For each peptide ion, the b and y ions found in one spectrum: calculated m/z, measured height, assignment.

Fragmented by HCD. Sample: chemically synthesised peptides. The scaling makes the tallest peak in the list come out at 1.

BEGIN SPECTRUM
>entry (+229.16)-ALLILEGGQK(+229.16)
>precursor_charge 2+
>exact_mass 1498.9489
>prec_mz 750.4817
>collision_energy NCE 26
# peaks
301.207 0.380 "b1"
376.276 0.280 "y1"
414.291 0.530 "b2"
504.334 0.110 "y2"
527.375 0.900 "b3"
561.356 0.230 "y3"
600.382 0.030 "y9(2+)"
618.377 0.950 "y4"
640.460 0.960 "b4"
747.420 0.630 "y5"
753.544 0.570 "b5"
860.504 1.000 "y6"
882.586 0.690 "b6"
939.608 0.140 "b7"
973.588 0.620 "y7"
996.629 0.070 "b8"
1086.672 0.370 "y8"
1124.688 0.140 "b9"
1199.756 0.260 "y9"
END SPECTRUM

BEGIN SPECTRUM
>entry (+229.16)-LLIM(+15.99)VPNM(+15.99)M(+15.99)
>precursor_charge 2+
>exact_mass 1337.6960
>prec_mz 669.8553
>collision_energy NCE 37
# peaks
166.053 0.110 "y1"
313.089 0.220 "y2"
343.254 0.210 "b1"
427.132 0.060 "y3"
456.338 0.380 "b2"
524.184 0.250 "y4"
569.422 0.660 "b3"
623.253 0.010 "y5"
716.458 1.000 "b4"
815.526 0.420 "b5"
1026.622 0.040 "b7"
END SPECTRUM

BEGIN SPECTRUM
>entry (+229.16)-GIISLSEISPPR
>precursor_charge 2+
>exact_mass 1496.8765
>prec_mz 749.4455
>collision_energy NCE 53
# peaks
175.119 0.340 "y1"
272.172 0.120 "y2"
287.192 1.000 "b1"
369.224 0.160 "y3"
400.276 0.640 "b2"
456.257 0.060 "y4"
513.360 0.290 "b3"
569.341 0.030 "y5"
600.392 0.320 "b4"
713.476 0.070 "b5"
800.508 0.060 "b6"
929.551 0.020 "b7"
END SPECTRUM

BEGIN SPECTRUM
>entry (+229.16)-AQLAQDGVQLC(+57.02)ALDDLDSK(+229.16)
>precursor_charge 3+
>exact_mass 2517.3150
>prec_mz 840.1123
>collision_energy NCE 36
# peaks
301.207 0.180 "b1"
376.276 0.690 "y1"
429.266 0.220 "b2"
463.308 0.900 "y2"
542.350 0.510 "b3"
578.335 0.610 "y3"
613.387 0.650 "b4"
691.419 0.330 "y4"
741.446 0.350 "b5"
806.446 0.400 "y5"
856.473 0.480 "b6"
913.494 1.000 "b7"
921.473 0.580 "y6"
1012.562 0.710 "b8"
1034.557 0.290 "y7"
1105.594 0.200 "y8"
1140.621 0.370 "b9"
1253.705 0.090 "b10"
1265.625 0.170 "y9"
1378.708 0.060 "y10"
END SPECTRUM

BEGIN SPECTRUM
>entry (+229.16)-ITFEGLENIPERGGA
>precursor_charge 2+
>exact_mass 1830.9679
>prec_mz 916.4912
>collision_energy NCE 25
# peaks
343.254 1.000 "b1"
586.294 1.000 "y6"
720.413 0.500 "b4"
1112.569 0.500 "y11"
1246.688 0.500 "b9"
END SPECTRUM

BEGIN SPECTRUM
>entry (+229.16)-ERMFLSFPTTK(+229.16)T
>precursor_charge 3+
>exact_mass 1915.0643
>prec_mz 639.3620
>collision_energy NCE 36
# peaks
120.066 0.020 "y1"
258.161 0.120 "b2(2+)"
323.681 0.040 "b3(2+)"
359.213 0.040 "b1"
388.739 0.470 "y5(2+)"
397.215 0.140 "b4(2+)"
453.757 0.160 "b5(2+)"
462.274 0.080 "y6(2+)"
477.323 0.310 "y2"
497.273 0.760 "b6(2+)"
515.314 0.030 "b2"
570.807 0.610 "b7(2+)"
578.371 0.580 "y3"
619.334 0.270 "b8(2+)"
646.354 0.020 "b3"
669.858 0.110 "b9(2+)"
679.419 0.610 "y4"
720.381 0.040 "b10(2+)"
776.472 1.000 "y5"
779.437 0.030 "y11(2+)"
793.423 0.060 "b4"
906.507 0.060 "b5"
923.540 0.090 "y6"
993.539 0.210 "b6"
1010.572 0.060 "y7"
1140.607 0.190 "b7"
1270.724 0.010 "y9"
1439.755 0.020 "b10"
END SPECTRUM

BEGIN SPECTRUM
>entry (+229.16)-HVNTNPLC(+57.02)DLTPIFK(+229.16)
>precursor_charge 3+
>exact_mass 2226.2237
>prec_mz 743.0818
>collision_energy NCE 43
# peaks
290.674 0.240 "b3(2+)"
341.198 0.160 "b4(2+)"
367.229 0.570 "b1"
376.276 0.540 "y1"
398.219 0.690 "b5(2+)"
446.746 0.260 "b6(2+)"
466.298 0.390 "b2"
503.288 0.010 "b7(2+)"
523.344 1.000 "y2"
580.340 0.300 "b3"
636.428 0.230 "y3"
640.816 0.020 "b9(2+)"
681.388 0.170 "b4"
733.481 0.960 "y4"
795.431 0.910 "b5"
834.529 0.130 "y5"
892.484 0.050 "b6"
947.613 0.030 "y6"
1005.568 0.070 "b7"
1062.640 0.020 "y7"
1280.625 0.050 "b9"
END SPECTRUM

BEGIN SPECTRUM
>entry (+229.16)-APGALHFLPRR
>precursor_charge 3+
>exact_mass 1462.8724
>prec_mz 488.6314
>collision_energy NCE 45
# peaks
175.119 0.810 "y1"
214.640 0.020 "y3(2+)"
271.182 0.040 "y4(2+)"
301.207 0.810 "b1"
331.220 0.010 "y2"
344.716 0.010 "y5(2+)"
388.734 0.050 "b6(2+)"
398.260 0.020 "b2"
413.246 0.050 "y6(2+)"
428.273 0.120 "y3"
455.282 0.460 "b3"
462.269 0.010 "b7(2+)"
469.788 0.010 "y7(2+)"
526.319 1.000 "b4"
533.817 0.010 "y9(2+)"
541.357 0.050 "y4"
582.343 0.040 "y10(2+)"
639.403 0.520 "b5"
688.425 0.080 "y5"
776.462 0.030 "b6"
825.484 0.030 "y6"
END SPECTRUM

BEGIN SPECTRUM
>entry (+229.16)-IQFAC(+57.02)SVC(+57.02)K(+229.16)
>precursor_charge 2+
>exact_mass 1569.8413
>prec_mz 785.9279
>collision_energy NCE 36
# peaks
343.254 1.000 "b1"
376.276 0.390 "y1"
471.313 0.850 "b2"
536.306 0.710 "y2"
618.381 0.440 "b3"
635.375 0.250 "y3"
689.418 0.390 "b4"
722.407 0.370 "y4"
849.449 0.260 "b5"
882.438 0.480 "y5"
936.481 0.330 "b6"
953.475 0.530 "y6"
1035.549 0.200 "b7"
1100.543 0.480 "y7"
1195.580 0.110 "b8"
1228.602 0.630 "y8"
END SPECTRUM

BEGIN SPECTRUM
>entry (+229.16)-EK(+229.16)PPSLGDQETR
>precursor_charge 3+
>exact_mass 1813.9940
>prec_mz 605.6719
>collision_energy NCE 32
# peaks
175.119 0.150 "y1"
276.167 0.710 "y2"
358.739 0.390 "b2(2+)"
359.213 0.060 "b1"
405.209 0.010 "y3"
407.265 0.100 "b3(2+)"
499.308 0.160 "b5(2+)"
501.746 0.020 "y9(2+)"
533.268 0.490 "y4"
550.273 0.110 "y10(2+)"
555.850 0.150 "b6(2+)"
584.361 0.090 "b7(2+)"
641.874 1.000 "b8(2+)"
648.295 0.020 "y5"
705.316 0.080 "y6"
705.903 0.220 "b9(2+)"
716.471 0.090 "b2"
728.901 0.170 "y11(2+)"
770.425 0.940 "b10(2+)"
818.400 0.060 "y7"
820.948 0.150 "b11(2+)"
905.432 0.030 "y8"
1002.485 0.080 "y9"
1099.538 0.220 "y10"
END SPECTRUM

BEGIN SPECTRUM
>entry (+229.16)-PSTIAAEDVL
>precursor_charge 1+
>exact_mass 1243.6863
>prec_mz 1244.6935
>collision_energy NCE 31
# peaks
414.255 0.130 "b2"
515.303 0.440 "b3"
628.387 0.590 "b4"
699.424 0.650 "b5"
770.461 0.380 "b6"
899.504 0.380 "b7"
1014.531 1.000 "b8"
1113.599 0.370 "b9"
END SPECTRUM

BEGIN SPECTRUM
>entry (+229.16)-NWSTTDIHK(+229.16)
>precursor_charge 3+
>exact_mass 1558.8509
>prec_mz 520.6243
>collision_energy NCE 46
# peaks
257.171 0.480 "y2(2+)"
344.213 0.470 "b1"
376.276 1.000 "y1"
513.335 0.350 "y2"
530.292 0.240 "b2"
617.324 0.240 "b3"
626.419 0.040 "y3"
718.372 0.060 "b4"
741.446 0.030 "y4"
819.420 0.030 "b5"
934.447 0.230 "b6"
END SPECTRUM

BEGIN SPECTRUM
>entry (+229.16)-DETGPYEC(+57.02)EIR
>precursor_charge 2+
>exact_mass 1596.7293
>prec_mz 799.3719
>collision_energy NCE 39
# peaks
175.119 0.870 "y1"
288.203 1.000 "y2"
345.197 0.780 "b1"
417.246 0.090 "y3"
474.240 0.550 "b2"
575.287 0.360 "b3"
577.276 0.390 "y4"
632.309 0.890 "b4"
706.319 0.110 "y5"
729.362 0.060 "b5"
892.425 0.380 "b6"
1021.468 0.420 "b7"
1023.456 0.330 "y8"
1124.504 0.330 "y9"
1253.547 0.430 "y10"
1310.541 0.210 "b9"
END SPECTRUM